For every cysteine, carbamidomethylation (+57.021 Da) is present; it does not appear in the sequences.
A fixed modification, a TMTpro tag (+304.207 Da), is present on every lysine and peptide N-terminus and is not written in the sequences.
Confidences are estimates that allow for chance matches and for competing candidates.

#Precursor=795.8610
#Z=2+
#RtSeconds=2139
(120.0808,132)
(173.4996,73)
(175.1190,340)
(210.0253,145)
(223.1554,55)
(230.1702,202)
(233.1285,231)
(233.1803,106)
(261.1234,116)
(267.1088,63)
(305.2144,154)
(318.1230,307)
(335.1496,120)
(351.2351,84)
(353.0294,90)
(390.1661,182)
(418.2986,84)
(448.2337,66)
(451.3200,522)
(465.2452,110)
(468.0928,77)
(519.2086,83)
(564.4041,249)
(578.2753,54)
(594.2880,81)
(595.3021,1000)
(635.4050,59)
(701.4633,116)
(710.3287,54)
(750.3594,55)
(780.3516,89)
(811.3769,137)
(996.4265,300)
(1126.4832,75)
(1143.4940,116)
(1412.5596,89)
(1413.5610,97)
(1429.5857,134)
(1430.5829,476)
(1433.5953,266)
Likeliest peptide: CEGETDFICR
Certainty: 99%
Mods: only the fixed ones | Molecular formula: C59[13C]7H104N16[15N]2O23S2 | Calculated mass: 1589.7139 Da | Intensity explained: 46% | Bonds covered: 8 of 9 | From protein: Plasminogen (Plg, Q01177) | Position in protein: 53-62 | Species: Rattus norvegicus
Peak annotations: imm F at 120.0808, y1 at 175.1190, tag ion at 305.2144, y2-NH3 at 318.1230, y2 at 335.1496, y3 at 448.2337, b1 at 465.2452, y4-NH3 at 578.2753, b2 at 594.2880, y4 at 595.3021, y5 at 710.3287, b4 at 780.3516, y6 at 811.3769, b6 at 996.4265, y9 at 1126.4832, b7 at 1143.4940

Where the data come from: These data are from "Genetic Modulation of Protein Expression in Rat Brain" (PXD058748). Taxon: Rattus norvegicus. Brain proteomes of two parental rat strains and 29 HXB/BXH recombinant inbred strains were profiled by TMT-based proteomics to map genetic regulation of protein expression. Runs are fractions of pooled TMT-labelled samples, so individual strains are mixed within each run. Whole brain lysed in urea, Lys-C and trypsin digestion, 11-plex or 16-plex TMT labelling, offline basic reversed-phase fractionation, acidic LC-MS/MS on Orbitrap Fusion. Experimental condition: material: whole brain. For digestion, trypsin was used. Acquisition: HCD on Orbitrap Fusion.